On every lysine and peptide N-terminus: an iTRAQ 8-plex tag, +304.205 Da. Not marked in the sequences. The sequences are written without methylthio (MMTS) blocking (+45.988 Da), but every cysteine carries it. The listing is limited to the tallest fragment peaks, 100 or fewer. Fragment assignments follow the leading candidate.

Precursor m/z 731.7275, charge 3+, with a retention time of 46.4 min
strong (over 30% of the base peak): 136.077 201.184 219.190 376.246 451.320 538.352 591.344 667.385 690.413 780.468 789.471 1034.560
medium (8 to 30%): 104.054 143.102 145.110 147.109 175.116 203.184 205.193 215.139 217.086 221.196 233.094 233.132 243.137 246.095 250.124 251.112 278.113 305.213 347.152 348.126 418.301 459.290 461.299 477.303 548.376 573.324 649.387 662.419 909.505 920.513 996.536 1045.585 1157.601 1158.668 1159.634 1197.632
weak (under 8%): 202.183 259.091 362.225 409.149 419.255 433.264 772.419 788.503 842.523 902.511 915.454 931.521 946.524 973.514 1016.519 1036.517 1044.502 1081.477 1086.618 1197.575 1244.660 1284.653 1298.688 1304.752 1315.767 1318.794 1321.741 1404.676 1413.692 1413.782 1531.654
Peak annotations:
m/z 451.320: y(1)
m/z 538.352: y(2)
m/z 667.385: y(3)
m/z 780.468: y(4)
m/z 909.505: y(5)
m/z 996.536: y(6)
m/z 1159.634: y(7)
m/z 1404.676: y(9)
m/z 376.246: b(1)
m/z 477.303: b(2)
m/z 591.344: b(3)
m/z 690.413: b(4)
m/z 789.471: b(5)
m/z 920.513: b(6)
m/z 1034.560: b(7)
m/z 1197.632: b(8)
m/z 1284.653: b(9)
m/z 1413.692: b(10)
m/z 649.387: y(3)-H2O
m/z 459.290: b(2)-H2O
m/z 573.324: b(3)-H2O
m/z 902.511: b(6)-H2O
m/z 278.113: internal NY
m/z 409.149: internal MNY
m/z 104.054: imm. M
m/z 136.077: imm. Y
m/z 305.213: intact tag
Peptide: ATNVVMNYSEIESK
Probability correct: 99%
Could also be: none close
Chemical formula: C81[13C]14H157N23[15N]2O31S
Calculated mass: 2192.1608 Da
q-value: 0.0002
From protein: Clathrin interactor 1 (CLINT1, Q14677)
Measured neutral mass: 2192.161 Da

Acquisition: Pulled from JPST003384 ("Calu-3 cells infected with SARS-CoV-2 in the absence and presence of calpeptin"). The specimen is from Homo sapiens. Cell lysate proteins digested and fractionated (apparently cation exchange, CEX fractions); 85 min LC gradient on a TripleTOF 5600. The sample: strain: Calu-3; material: cells. The digestion used trypsin. The instrument used was TripleTOF 5600.